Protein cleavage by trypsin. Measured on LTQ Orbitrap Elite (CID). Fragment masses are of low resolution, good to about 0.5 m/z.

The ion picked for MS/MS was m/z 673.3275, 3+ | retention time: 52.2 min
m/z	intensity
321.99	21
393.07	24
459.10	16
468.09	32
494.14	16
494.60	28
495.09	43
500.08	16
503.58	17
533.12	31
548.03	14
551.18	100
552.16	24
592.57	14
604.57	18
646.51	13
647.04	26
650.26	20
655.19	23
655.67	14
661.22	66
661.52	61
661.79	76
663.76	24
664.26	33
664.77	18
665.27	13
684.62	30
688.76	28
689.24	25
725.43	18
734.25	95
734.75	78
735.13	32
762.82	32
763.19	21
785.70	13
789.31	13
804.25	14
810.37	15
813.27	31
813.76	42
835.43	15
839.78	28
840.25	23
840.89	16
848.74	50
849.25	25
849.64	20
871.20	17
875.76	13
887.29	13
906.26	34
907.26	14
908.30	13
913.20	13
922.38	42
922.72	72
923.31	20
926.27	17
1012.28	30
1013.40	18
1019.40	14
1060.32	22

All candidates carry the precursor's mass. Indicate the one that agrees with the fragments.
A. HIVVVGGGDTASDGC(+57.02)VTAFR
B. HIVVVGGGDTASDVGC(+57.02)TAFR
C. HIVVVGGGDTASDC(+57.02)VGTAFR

C fits best. Totals of matched b and y ions: 16 for A, 16 for B and 19 for C.

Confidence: 99%
Assignments:
393.07: y3
494.14: y4
551.18: y5
810.37: y7
1012.28: y9
592.57: y11 2+
468.09: b10 2+
604.57: b13 2+
684.62: b14 2+
734.25: b15 2+
762.82: b16 2+
813.76: b17 2+
848.74: b18 2+
922.72: b19 2+
725.43: b15-H2O 2+
321.99: y2 or a3
650.26: y6 or y12 2+
552.16: y5 M+1
1013.40: y9 M+1